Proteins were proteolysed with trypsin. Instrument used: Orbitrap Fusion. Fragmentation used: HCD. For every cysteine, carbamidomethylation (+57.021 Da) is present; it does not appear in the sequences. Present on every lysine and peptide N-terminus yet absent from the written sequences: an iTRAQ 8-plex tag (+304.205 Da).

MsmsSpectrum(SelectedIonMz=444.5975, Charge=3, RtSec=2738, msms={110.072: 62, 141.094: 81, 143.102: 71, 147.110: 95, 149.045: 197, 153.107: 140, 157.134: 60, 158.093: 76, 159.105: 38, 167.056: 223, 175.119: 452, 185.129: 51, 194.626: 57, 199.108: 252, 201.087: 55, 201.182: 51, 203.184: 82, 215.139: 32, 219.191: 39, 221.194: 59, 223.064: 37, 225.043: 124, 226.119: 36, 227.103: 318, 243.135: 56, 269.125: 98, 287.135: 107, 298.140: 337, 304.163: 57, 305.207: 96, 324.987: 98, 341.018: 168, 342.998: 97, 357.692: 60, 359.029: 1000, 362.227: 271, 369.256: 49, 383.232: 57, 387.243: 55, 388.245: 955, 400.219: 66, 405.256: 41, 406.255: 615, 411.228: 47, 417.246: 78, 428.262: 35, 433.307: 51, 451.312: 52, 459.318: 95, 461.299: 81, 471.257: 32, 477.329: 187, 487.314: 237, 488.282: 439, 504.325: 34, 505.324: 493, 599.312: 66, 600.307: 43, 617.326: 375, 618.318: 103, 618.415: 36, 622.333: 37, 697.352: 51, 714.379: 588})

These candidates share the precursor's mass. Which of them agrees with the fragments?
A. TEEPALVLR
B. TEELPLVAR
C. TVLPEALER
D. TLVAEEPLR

Answer: C

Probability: 99%
Fragment assignments: 406.255 (b1), 714.379 (y6), 505.324 (b2), 175.119 (y1), 488.282 (y4), 617.326 (y5), 298.140 (internal PEA), 227.103 (internal PE), 199.108 (internal PE-CO), 487.314 (b2-H2O), 477.329 (a2), 287.135 (y2-NH3), 417.246 (y3), 158.093 (y1-NH3), 599.312 (y5-H2O), 400.219 (y3-NH3), 157.134 (internal AL-CO), 357.692 (y6^2+), 304.163 (y2), 243.135 (internal LE), 201.087 (internal EA), 185.129 (internal AL), 697.352 (y6-NH3), 600.307 (y5-NH3), 618.415 (b3), 471.257 (y4-NH3), 215.139 (internal LE-CO)